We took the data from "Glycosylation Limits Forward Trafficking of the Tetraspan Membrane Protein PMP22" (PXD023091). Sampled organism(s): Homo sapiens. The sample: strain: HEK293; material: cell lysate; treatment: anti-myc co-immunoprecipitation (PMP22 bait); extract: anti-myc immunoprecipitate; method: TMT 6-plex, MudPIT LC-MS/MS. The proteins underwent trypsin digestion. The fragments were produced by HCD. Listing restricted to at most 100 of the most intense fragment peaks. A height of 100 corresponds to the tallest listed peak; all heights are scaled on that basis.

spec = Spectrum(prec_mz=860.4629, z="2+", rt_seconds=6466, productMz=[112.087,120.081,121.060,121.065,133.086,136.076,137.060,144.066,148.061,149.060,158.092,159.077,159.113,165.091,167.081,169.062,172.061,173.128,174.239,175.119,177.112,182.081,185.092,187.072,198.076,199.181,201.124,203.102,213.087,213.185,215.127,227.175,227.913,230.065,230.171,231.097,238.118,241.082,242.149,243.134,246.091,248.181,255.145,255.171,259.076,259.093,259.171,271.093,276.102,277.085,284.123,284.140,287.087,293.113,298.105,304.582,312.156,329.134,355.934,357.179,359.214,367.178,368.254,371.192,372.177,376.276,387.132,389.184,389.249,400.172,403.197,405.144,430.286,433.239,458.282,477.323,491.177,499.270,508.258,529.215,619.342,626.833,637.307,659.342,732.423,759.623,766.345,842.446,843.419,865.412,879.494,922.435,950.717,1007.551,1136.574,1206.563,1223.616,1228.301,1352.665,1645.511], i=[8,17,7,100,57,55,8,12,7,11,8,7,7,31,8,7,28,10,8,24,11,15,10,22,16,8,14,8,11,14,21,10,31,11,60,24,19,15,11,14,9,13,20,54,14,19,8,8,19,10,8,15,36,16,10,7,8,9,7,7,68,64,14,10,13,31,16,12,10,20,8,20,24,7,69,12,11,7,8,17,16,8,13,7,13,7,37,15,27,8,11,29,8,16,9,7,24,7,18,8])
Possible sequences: {"[Acetyl]-VLLESEQFLTELTR": 0.90}
PTMs: acetylation on the N-terminus; Formula: C77H126N18O26; Monoisotopic mass: 1718.9091 Da; Error: +1.3 ppm; Explained intensity: 14%; Protein match: Signal recognition particle 14 kDa protein (SRP14, P37108); Residues: 2-15
Identified fragments:
imm. R-NH3 112.087
imm. F 120.081
y1-NH3 158.092
y1 175.119
a2 227.175
b2 255.171
b3 368.254
y3 389.249
y5 619.342
y6 732.423
y7 879.494
y8 1007.551
y10 1223.616
y11 1352.665